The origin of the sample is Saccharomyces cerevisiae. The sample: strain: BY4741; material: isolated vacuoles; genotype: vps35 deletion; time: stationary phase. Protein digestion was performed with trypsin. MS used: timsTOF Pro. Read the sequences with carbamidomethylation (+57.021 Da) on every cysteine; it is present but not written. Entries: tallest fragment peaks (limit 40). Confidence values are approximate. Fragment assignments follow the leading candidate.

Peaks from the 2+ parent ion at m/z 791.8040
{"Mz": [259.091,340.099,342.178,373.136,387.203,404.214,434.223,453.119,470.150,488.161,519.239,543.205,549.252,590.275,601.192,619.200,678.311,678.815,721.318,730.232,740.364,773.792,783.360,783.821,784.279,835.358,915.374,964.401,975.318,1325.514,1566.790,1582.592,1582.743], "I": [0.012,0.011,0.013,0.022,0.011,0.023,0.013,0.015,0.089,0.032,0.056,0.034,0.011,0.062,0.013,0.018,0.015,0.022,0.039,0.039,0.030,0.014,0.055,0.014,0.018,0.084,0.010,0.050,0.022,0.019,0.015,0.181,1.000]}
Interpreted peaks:
404.214: y3+ +EQK
519.239: y4+ +D
590.275: y5+ +A
721.318: y6+ +M
835.358: y7+ +N
964.401: y8+ +E
259.091: b2+ +EE
373.136: b3+ +N
488.161: b4+ +D
619.200: b5+ +M
470.150: b4-H2O+
601.192: b5-H2O+
730.232: b6-H2O+
975.318: b8-H2O+
1582.592: parent+
Best candidate: EENDMENMADEQK
Match probability: 99%
Mods: none
Chemical formula: C60H95N17O29S2
Explained intensity: 36%
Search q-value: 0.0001
Protein match: Actin-related protein 7 (ARP7, Q12406)
Neutral mass: 1581.593 Da
Order taken from the database: E11-K13
Looks chimeric with: NLNVINHNDDEASK, charge 2, m/z 791.87; its peaks: b3+ 342.178, y4+ 434.223, y5+ 549.252, y8+ 915.374